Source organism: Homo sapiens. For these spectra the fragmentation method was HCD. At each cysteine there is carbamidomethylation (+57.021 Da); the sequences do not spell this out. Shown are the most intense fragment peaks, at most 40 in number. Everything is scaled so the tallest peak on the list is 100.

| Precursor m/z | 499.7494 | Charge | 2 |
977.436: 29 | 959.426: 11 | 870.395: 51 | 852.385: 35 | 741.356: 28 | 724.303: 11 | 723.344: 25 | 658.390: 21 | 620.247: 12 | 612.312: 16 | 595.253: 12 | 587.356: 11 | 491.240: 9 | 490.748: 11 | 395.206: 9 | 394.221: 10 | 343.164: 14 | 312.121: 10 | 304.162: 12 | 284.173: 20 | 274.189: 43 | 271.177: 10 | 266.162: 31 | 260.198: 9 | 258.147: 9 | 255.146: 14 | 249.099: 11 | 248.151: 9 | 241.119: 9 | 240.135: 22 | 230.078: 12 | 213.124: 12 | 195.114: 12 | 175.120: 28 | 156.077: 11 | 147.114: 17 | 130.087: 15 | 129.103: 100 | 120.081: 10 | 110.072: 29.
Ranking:
1. KEEAEQHK (almost certain)
Modifications: none
Chemical formula: C41H67N13O16
Explained intensity: 58%
Bonds covered: 5 of 7
Protein match: NF-kappa-B essential modulator (IKBKG, Q9Y6K9)
Position in protein: 285-292
Measured neutral mass: 997.484 Da
Order taken from the database: A4-Q6
Assignments:
y1 147.114
y2 284.173
y5 612.312
y6 741.356
y7 870.395
b2 258.147
b7 852.385
y1-H2O 129.103
y1-NH3 130.087
y2-H2O 266.162
y3-H2O 394.221
y3-NH3 395.206
y6-H2O 723.344
b2-H2O 240.135
b2-NH3 241.119
parent-H2O^2+ 490.748
parent-NH3^2+ 491.240
H immonium 110.072